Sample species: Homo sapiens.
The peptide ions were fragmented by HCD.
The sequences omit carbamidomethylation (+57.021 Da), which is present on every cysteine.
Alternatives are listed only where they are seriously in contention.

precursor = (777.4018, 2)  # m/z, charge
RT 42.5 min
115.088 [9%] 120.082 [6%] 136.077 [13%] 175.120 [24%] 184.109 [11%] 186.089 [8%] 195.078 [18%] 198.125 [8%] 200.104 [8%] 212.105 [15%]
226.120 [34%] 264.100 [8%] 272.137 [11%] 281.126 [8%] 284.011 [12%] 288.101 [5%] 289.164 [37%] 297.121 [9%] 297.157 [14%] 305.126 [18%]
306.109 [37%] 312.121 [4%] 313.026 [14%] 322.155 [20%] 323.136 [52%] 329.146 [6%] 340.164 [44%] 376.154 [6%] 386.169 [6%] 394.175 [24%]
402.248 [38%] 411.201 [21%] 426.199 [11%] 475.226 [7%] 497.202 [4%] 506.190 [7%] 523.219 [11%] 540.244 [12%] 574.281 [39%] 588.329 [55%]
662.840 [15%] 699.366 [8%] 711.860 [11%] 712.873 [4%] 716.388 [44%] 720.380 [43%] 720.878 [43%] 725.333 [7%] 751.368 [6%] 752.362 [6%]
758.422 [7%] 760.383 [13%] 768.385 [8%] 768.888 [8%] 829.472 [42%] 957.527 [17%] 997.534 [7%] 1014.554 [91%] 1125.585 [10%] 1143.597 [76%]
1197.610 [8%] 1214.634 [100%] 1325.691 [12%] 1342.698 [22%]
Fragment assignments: y1 175.120; y2 289.164; y3 402.248; y4 588.329; y5 716.388; y6 829.472; y7 957.527; y8 1014.554; y9 1143.597; y10 1214.634; y11 1342.698; y12++ 720.380; b2 212.105; b3 340.164; b4 411.201; b5 540.244; b7 725.333; y2-NH3 272.137; y5-NH3 699.366; y8-NH3 997.534; y9-H2O 1125.585; y10-NH3 1197.610; y11-H2O++ 662.840; y12-NH3++ 711.860; b2-NH3 195.078; b3-H2O 322.155; b3-NH3 323.136; b4-NH3 394.175; b5-NH3 523.219; a2 184.109; p-NH3++ 768.888; GQ internal 186.089; PQ-CO internal 198.125; QA internal 200.104; PQ internal 226.120; PQA internal 297.157; QAE internal 329.146; QAEG internal 386.169; PQAE internal 426.199; y12++ 13C 720.878
Peptide candidates:
* NPQAEGQLQWLNR, probability 0.99
Mods: none | Elemental formula: C67H104N22O21 | Error: +9.3 ppm | Protein match: Tumor necrosis factor (TNF, P01375) | Location: 95-107 | Organism: Homo sapiens | Residues whose order the peaks leave open: none